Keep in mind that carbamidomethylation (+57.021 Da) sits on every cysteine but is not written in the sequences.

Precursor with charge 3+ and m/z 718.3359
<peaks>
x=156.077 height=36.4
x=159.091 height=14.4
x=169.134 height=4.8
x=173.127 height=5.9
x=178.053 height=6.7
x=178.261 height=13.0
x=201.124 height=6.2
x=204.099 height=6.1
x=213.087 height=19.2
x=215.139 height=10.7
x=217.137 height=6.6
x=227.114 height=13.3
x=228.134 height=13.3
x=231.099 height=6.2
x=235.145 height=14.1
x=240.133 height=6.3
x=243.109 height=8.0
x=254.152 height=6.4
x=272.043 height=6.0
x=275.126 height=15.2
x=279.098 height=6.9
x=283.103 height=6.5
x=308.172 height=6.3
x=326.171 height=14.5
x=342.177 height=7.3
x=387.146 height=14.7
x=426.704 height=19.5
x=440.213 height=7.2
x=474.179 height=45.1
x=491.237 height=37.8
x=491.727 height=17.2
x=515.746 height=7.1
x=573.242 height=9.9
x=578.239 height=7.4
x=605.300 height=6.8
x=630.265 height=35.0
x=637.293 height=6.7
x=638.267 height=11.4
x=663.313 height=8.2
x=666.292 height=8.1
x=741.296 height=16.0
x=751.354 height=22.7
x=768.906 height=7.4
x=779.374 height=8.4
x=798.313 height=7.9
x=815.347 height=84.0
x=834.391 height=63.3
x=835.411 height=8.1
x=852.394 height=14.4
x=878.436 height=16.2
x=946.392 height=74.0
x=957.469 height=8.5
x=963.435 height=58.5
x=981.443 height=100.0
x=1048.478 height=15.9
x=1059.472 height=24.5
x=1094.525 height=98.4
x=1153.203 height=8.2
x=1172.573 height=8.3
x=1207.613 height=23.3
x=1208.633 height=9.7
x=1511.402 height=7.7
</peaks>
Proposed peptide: HHAEYLTELLMGQGVSCAH [99%]
Elemental formula: C92H141N27O29S2 | Monoisotopic mass: 2151.9830 Da | Mass error: +1.3 ppm | Matched intensity: 71% | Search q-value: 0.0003 | Source protein: ATP-dependent RNA helicase DDX54 (Ddx54, Q8K4L0)
Matched peaks:
156.077 y1
213.087 int. TE-H2O
215.139 int. LT
227.114 y2
231.099 int. TE
243.109 int. GQG
275.126 b2
342.177 int. GQGV
387.146 y3
426.704 b7 2+
474.179 y4
573.242 y5
630.265 y6
638.267 b5
741.296 y7-NH3
751.354 b6
798.313 y8-NH3
815.347 y8
834.391 b7-H2O
852.394 b7
946.392 y9
963.435 b8-H2O
981.443 b8
1059.472 y10
1094.525 b9
1172.573 y11
1207.613 b10

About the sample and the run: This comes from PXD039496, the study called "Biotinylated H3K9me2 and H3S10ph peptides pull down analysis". Species of origin: Mus musculus. Experimental condition: strain: EGFP-SSC cell line; material: spermatogonial stem cell lysate; treatment: H3K9me2 peptide bait; time: 48 h differentiation co-culture; extract: biotin-streptavidin peptide pull-down, on-bead digest. The peptides come from proteins digested with trypsin. Acquisition instrument: Orbitrap Fusion Lumos. The peak lists were processed by MaxQuant, which moves fragments of known charge to their 1+ m/z.